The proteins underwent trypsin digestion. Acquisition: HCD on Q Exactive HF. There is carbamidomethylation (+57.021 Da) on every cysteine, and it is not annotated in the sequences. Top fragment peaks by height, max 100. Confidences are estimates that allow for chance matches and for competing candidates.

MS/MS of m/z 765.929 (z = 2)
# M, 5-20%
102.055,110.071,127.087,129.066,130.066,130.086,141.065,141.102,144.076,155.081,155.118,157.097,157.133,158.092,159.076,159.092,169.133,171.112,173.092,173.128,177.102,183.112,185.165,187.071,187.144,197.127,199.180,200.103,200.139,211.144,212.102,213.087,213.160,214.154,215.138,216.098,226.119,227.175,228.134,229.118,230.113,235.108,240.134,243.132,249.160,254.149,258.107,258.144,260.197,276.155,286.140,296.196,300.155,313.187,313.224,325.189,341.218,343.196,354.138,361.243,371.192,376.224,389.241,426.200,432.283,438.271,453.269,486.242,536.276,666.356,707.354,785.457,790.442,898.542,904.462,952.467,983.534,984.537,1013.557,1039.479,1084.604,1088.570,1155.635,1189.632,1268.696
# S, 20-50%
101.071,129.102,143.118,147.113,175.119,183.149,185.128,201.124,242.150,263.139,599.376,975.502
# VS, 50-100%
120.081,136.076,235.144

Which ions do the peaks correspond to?
mz,ion
102.055,immonium E
129.102,y1-H2O
130.086,y1-NH3
136.076,immonium Y
147.113,y1
159.092,immonium W
235.144,a2
258.107,internal-AAD
258.144,y2-H2O
263.139,b2
276.155,y2
300.155,internal-ADI
371.192,internal-LAAD
376.224,b3
389.241,y3
453.269,internal-PLLE
599.376,y5
785.457,y6
898.542,y7
1013.557,y8
1084.604,y9
1155.635,y10

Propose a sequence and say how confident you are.
YVLAADIWPLLEK
Confidence: 99%
Could also be: -